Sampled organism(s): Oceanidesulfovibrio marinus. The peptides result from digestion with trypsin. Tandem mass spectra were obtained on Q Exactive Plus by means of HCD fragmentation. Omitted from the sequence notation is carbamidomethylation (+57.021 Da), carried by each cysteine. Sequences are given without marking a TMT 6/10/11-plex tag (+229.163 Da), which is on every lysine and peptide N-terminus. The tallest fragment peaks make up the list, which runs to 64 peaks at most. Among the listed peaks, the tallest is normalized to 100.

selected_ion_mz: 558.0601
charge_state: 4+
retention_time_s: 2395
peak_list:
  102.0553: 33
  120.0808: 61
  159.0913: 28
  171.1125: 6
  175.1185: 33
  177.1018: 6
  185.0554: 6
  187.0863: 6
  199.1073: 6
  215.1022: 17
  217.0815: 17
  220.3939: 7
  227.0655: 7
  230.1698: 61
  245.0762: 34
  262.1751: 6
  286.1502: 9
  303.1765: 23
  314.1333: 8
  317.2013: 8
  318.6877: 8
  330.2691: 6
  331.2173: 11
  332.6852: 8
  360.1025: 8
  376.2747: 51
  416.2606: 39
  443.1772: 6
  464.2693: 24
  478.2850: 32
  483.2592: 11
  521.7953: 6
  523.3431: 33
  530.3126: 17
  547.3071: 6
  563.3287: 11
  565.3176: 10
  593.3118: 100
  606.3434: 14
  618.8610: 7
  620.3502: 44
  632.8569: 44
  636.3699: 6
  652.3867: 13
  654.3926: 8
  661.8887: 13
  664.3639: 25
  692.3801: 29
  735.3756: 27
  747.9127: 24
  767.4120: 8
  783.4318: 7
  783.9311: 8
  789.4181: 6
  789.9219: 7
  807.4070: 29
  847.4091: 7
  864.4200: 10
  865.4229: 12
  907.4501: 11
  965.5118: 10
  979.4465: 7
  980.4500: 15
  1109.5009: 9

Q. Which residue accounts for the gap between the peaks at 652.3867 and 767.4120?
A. Gap of 115.0253 observed, consistent with residue mass 115.0269 for aspartate (D).

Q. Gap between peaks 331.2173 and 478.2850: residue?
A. With a residue mass of 147.0684, phenylalanine (F) matches the gap of 147.0677.

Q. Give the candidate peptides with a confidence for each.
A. TFWAGDKPTDEFK 99%

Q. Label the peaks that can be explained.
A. cleaved tag at 230.1698 | F immonium at 120.0808 | y1 at 376.2747 | b7++ at 632.8569 | E immonium at 102.0553 | y2 at 523.3431 | b2 at 478.2850 | W immonium at 159.0913 | b3 at 664.3639 | y9++ at 747.9127 | int(GDK) at 530.3126 | y7++ at 661.8887 | y3 at 652.3867 | b6 at 907.4501 | y6++ at 483.2592 | b1 at 331.2173 | y6 at 965.5118 | y4 at 767.4120 | int(PTD) at 314.1333 | y10++ iso1 at 783.9311 | y10++ at 783.4318 | b10++ iso1 at 789.9219 | a3 at 636.3699 | int(PTDE) at 443.1772 | y2++ at 262.1751 | b10++ at 789.4181
Likely also present: SFEVDEDGFLQR/3 at m/z 557.61, with y1 at 175.1185 | y2 at 303.1765 | y3 at 416.2606 | b2 at 464.2693 | y4 at 563.3287 | b3 at 593.3118 | y5 at 620.3502 | b4 at 692.3801 | y6 at 735.3756 | b5 at 807.4070 | y7 at 864.4200 | y8 at 979.4465